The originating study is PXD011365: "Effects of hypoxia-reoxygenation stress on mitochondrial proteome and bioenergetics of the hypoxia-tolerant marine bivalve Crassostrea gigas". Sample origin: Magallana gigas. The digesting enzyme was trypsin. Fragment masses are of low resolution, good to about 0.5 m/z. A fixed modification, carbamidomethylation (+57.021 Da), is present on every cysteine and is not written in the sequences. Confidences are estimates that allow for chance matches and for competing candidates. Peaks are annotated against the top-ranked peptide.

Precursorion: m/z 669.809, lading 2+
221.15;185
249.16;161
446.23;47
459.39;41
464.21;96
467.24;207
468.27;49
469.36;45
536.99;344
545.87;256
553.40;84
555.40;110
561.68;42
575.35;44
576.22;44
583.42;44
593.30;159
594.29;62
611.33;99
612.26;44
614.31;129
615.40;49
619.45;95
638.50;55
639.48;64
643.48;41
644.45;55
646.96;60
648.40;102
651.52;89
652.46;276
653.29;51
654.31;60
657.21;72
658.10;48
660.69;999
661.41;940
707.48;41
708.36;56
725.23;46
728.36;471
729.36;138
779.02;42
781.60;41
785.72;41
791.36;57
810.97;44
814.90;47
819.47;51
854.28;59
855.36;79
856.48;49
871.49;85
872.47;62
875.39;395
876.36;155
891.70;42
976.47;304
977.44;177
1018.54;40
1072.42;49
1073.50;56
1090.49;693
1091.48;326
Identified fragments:
467.24 y3
614.31 y4
728.36 y5
875.39 y6
976.47 y7
1090.49 y8
545.87 y8^2+
619.45 y9^2+
249.16 b2
464.21 b4
611.33 b5
725.23 b6
1072.42 y8-H2O
1073.50 y8-NH3
536.99 y8-H2O^2+
446.23 b4-H2O
593.30 b5-H2O
708.36 b6-NH3
855.36 b7-NH3
221.15 a2
660.69 parent-H2O^2+
468.27 y3 iso1
612.26 b5 iso1
615.40 y4 iso1
729.36 y5 iso1
856.48 b7-NH3 iso1
876.36 y6 iso1
977.44 y7 iso1
1091.48 y8 iso1
Plausible peptides: {"TFNTFNFYER": 0.99}
Chemical formula: C63H83N15O18; Calculated mass: 1337.6041 Da; Explained intensity: 66%; Backbone bonds with an ion: 7 of 9; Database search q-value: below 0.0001; Residues the ladder does not order: Y8-R10